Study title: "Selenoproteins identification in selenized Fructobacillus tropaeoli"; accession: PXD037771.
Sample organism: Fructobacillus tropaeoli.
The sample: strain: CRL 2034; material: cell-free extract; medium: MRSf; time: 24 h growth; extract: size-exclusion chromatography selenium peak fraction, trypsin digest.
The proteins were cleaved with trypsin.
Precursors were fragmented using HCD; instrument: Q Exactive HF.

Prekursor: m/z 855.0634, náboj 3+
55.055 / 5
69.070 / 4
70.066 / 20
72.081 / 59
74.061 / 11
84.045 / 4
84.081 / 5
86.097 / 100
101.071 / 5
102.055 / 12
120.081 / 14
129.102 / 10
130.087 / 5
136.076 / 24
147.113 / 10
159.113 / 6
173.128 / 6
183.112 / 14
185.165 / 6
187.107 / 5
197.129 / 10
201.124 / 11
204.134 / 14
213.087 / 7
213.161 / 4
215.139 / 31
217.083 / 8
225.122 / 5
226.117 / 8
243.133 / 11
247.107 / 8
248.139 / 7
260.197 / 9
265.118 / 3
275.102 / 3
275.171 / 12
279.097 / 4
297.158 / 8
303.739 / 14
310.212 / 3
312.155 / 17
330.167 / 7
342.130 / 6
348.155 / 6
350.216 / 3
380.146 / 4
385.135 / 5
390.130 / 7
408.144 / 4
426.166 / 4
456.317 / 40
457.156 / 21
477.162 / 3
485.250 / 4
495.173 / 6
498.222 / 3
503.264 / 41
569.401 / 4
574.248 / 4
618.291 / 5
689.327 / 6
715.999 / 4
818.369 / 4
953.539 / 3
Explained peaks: y1 +K at 147.11, y1 2+ at 74.06, y2 +G at 204.13, y3 +A at 275.17, y5 +PM at 503.26, y6 +D at 618.29, y7 +A at 689.33, y8 +E at 818.37, b2 +EL at 243.13, y1-H2O at 129.10, y1-NH3 at 130.09, y2-NH3 at 187.11, b2-H2O at 225.12, a1 at 102.06, a2 at 215.14, int. IV-CO at 185.17, int. PD at 213.09, int. IV at 213.16, int. TY-H2O at 247.11, int. TY at 265.12, int. PDE at 342.13, int. PDED at 457.16, imm P at 70.07, imm V at 72.08, imm E-H2O at 84.05, imm K-NH3 at 84.08, imm L/I at 86.10, imm Y at 136.08
First choice: ELPDEDPETYTIVGSVEADPMAGK [highly likely, 90%]
Formula: C110H171N25O43S
Calculated monoisotopic mass: 2562.1683 Da
Cleavages seen: 8 of 23
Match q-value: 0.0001
Protein: Transcription elongation factor GreA (greA, A0A3F3H8M5)
Taxon: Fructobacillus tropaeoli
Neutral mass: 2562.168 Da
Stretches of unproven order: E1-L2, P3-V16, P20-M21